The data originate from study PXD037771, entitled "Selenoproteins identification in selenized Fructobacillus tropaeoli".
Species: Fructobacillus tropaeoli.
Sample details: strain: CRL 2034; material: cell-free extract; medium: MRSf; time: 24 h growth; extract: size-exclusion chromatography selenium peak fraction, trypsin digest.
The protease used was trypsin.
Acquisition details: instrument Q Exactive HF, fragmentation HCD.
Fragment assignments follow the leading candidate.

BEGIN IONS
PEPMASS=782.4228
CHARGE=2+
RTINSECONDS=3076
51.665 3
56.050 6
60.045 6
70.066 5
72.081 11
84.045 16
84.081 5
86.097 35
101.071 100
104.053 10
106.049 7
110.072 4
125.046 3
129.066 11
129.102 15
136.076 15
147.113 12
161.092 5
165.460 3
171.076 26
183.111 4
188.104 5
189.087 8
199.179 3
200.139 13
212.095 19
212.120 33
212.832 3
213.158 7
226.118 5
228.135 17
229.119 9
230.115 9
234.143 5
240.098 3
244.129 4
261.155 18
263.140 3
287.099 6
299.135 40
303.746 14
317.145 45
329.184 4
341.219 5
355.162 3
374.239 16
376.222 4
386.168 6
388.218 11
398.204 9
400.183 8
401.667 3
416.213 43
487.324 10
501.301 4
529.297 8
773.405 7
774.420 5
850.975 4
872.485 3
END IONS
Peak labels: 147.113 -> y1; 261.155 -> y2; 374.239 -> y3; 487.324 -> y4; 872.485 -> y8; 189.087 -> b2; 317.145 -> b3; 416.213 -> b4; 529.297 -> b5; 129.102 -> y1-H2O; 244.129 -> y2-NH3; 171.076 -> b2-H2O; 299.135 -> b3-H2O; 398.204 -> b4-H2O; 60.045 -> a1; 161.092 -> a2; 388.218 -> a4; 501.301 -> a5; 200.139 -> int(QV-CO); 213.158 -> int(VL); 228.135 -> int(QV); 229.119 -> int(DI); 230.115 -> int(TQ); 263.140 -> int(YV); 287.099 -> int(GND); 329.184 -> int(TQV); 341.219 -> int(QVL); 376.222 -> int(VLY); 386.168 -> int(VGND); 400.183 -> int(GNDI); 72.081 -> imm(V); 84.045 -> imm(Q-NH3); 84.081 -> imm(K-NH3); 86.097 -> imm(L/I); 101.071 -> imm(Q); 136.076 -> imm(Y)
Ranking:
  STQVLYVGNDILNK, probability 0.99
Mods: none
Molecular formula: C69H114N18O23
Monoisotopic mass: 1562.8304 Da
Precursor error: +0.4 ppm
Order not shown by the fragments: S1-T2, V7-D10